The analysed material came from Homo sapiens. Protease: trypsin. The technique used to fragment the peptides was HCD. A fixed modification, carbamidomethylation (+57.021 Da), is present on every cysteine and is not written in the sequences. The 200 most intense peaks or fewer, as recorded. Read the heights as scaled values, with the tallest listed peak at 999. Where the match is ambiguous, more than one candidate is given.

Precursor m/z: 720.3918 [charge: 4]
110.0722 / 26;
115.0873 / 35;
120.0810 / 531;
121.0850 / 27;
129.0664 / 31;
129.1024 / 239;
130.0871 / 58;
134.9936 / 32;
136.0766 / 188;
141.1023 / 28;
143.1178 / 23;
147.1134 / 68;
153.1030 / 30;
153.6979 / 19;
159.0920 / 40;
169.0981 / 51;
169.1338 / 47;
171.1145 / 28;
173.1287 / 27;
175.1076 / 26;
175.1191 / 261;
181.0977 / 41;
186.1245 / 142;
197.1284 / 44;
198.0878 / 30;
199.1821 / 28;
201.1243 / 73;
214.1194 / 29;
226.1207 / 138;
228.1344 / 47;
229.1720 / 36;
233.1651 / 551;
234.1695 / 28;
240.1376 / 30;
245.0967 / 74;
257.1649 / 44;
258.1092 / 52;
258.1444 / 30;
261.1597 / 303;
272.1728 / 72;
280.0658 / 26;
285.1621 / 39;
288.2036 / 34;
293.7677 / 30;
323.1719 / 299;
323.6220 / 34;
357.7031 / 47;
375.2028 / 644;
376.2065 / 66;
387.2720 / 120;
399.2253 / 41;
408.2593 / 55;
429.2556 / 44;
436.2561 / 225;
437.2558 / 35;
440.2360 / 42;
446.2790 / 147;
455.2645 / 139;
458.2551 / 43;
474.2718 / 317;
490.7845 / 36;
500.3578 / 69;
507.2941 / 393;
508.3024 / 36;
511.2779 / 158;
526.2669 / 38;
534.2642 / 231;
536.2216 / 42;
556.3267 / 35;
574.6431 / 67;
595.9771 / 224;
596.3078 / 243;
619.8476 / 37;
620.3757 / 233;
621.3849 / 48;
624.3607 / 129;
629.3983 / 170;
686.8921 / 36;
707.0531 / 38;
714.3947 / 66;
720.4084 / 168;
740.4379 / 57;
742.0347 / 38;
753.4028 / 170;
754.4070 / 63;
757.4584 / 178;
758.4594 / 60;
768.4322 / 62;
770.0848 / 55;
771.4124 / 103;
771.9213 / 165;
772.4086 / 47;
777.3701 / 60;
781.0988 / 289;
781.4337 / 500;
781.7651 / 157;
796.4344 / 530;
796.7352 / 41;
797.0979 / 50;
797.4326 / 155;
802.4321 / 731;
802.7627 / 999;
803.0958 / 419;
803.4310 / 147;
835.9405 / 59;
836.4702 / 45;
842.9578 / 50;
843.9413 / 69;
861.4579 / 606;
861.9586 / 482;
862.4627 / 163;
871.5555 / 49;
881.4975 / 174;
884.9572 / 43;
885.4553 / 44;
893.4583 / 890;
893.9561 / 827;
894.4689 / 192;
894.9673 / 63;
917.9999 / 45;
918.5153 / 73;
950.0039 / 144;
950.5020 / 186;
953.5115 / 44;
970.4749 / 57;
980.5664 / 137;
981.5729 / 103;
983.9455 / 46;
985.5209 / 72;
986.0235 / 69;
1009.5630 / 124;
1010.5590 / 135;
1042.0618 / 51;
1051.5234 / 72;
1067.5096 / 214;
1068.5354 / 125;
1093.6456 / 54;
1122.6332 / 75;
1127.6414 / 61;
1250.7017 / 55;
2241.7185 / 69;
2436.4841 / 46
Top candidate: FINVPPQIALPM(ox)YQQLQKELAGAHR
Conf.: 99%
Chemical formula: C131H208N36O35S
Calculated monoisotopic mass: 2877.5324 Da
Mass error: +2.0 ppm
Species: Homo sapiens
Measured neutral mass: 2877.538 Da
Stretches of unproven order: F1-I2, P6-Q7, P11-M12, Y13-Q14, G22-H24
Fragment annotation: 110.0722 (Imm-H); 120.0810 (Imm-F); 121.0850 (Imm-F M+1); 129.0664 (internal AG); 136.0766 (Imm-Y); 169.1338 (internal VP-CO); 175.1191 (y1); 186.1245 (internal NV-CO); 197.1284 (internal VP); 214.1194 (internal NV); 226.1207 (internal PQ); 228.1344 (internal IN); 233.1651 (a2); 234.1695 (a2 M+1); 245.0967 (internal PM(ox)); 258.1444 (internal KE); 261.1597 (b2); 323.1719 (internal PPQ); 375.2028 (b3); 376.2065 (b3 M+1); 436.2561 (internal PPQI); 437.2558 (internal PPQI M+1); 440.2360 (y4); 446.2790 (a4); 474.2718 (b4); 507.2941 (internal PPQIA); 508.3024 (internal PPQIA M+1); 511.2779 (y5); 536.2216 (internal PM(ox)YQ); 595.9771 (y15³⁺); 596.3078 (y15³⁺ M+1); 620.3757 (internal PPQIAL); 621.3849 (internal PPQIAL M+1); 624.3607 (y6); 753.4028 (y7); 754.4070 (y7 M+1); 770.0848 (y20³⁺); 771.4124 (y13²⁺); 796.4344 (b7); 797.4326 (b7 M+1); 802.4321 (y21³⁺); 802.7627 (y21³⁺ M+1); 803.0958 (y21³⁺ M+2); 803.4310 (y21³⁺ M+3); 835.9405 (y14-H2O²⁺); 861.4579 (y15-CH4SO²⁺); 861.9586 (y15-CH4SO²⁺ M+1); 862.4627 (y15-CH4SO²⁺ M+2); 881.4975 (y8); 884.9572 (y15-NH3²⁺); 885.4553 (y15-NH3²⁺ M+1); 893.4583 (y15²⁺); 893.9561 (y15²⁺ M+1); 917.9999 (y16-CH4SO²⁺); 950.0039 (y16²⁺); 950.5020 (y16²⁺ M+1); 980.5664 (b9); 981.5729 (b9 M+1); 985.5209 (y17²⁺); 986.0235 (y17²⁺ M+1); 1009.5630 (y9); 1010.5590 (y9 M+1); 1042.0618 (y18²⁺); 1093.6456 (b10); 1122.6332 (y10); 1250.7017 (y11)